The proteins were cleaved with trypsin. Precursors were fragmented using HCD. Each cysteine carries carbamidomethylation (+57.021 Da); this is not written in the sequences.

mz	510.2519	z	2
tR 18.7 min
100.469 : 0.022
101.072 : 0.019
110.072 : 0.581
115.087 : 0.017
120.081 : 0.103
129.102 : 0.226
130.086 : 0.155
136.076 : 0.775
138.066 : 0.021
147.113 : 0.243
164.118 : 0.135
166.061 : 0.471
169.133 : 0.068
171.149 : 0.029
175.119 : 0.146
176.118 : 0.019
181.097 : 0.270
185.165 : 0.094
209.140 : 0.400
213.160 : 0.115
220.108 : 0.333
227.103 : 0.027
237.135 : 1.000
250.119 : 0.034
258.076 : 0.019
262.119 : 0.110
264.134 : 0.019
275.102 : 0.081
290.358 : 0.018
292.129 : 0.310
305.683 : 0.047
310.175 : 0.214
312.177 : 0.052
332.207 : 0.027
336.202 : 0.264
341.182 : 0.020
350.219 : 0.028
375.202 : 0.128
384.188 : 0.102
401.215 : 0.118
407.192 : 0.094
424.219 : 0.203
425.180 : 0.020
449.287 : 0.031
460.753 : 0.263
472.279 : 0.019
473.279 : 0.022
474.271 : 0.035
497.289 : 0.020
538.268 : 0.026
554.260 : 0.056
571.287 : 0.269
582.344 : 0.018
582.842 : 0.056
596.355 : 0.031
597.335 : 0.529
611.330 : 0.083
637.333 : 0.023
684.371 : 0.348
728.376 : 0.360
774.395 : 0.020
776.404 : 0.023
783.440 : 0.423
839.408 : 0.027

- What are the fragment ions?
  y1 +R 175.119; y3 +PE 401.215; y5 +PV 597.335; y6 +M 728.376; b2 +YQ 292.129; y3-NH3 384.188; y7-NH3 839.408; b2-NH3 275.102; a2 264.134; imm(Q) 101.072; imm(Y) 136.076

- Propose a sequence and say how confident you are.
  YQMPVPER [0.95]

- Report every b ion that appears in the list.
  b2.

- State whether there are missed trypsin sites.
  None.